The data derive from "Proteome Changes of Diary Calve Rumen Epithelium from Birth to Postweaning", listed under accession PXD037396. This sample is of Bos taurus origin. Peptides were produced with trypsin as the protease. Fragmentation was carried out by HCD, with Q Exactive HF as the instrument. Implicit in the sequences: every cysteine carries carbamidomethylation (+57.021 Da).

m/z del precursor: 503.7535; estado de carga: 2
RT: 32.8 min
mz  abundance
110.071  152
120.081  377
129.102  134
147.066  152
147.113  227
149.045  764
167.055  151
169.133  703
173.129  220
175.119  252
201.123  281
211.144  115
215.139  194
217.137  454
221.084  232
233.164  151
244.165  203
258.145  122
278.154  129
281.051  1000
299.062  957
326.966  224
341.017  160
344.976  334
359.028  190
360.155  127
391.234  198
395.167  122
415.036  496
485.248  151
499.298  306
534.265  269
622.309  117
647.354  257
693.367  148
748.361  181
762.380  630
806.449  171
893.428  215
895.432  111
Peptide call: LMDLGGCIK
Probability correct: 99%
Formula: C42H75N11O13S2
Calculated mass: 1005.4987 Da
Error: -6.2 ppm
Matched intensity: 20%
Cleavages seen: 5 of 8
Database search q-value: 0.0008
Protein's organism: Bos taurus
Neutral mass: 1005.492 Da
Peptide ends: one end was not made by the enzyme
Identified fragments: [(129.102, "y1-H2O"), (147.113, "y1"), (217.137, "a2"), (360.155, "b3"), (534.265, "y5"), (647.354, "y6"), (762.380, "y7"), (893.428, "y8")]